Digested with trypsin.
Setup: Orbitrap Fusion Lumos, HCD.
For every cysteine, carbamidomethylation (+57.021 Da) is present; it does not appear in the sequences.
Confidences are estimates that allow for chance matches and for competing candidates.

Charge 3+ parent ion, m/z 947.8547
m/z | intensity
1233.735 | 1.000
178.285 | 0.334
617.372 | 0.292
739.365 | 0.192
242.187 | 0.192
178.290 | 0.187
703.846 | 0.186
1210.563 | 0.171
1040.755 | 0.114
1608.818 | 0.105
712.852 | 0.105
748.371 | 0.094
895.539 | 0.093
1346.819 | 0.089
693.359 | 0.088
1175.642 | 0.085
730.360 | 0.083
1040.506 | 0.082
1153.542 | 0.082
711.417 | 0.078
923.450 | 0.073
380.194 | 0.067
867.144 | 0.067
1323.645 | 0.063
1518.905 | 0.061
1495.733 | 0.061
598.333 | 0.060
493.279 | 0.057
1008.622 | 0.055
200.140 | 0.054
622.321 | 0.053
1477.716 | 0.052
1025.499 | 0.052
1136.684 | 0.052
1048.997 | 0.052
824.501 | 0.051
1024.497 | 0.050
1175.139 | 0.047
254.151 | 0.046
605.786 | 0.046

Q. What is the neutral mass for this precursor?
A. First m/z − 1.00728, then × 3: 2840.542 Da.

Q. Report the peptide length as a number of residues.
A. The peptide has 27 residues.

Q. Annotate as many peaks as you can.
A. b3 = 380.194, b4 = 493.279, y5 = 598.333, b11++ = 605.786, y12++ = 617.372, b5 = 622.321, b6 = 693.359, b13-H2O++ = 703.846, y6 = 711.417, b13++ = 712.852, b14-H2O++ = 739.365, b14++ = 748.371, y7 = 824.501, y25+++ = 867.144, y8 = 895.539, b8 = 923.450, y9 = 1008.622, b9 = 1024.497, b9 iso1 = 1025.499, y11 = 1136.684, b10 = 1153.542, y23++ = 1175.139, y23++ iso1 = 1175.642, b11 = 1210.563, y12 = 1233.735, b12 = 1323.645, y13 = 1346.819, b14-H2O = 1477.716, b14 = 1495.733, y15 = 1518.905, b15 = 1608.818

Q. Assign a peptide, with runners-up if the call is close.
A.
1) LEHIEATETEGITALPGAIALLSHLNK, 99%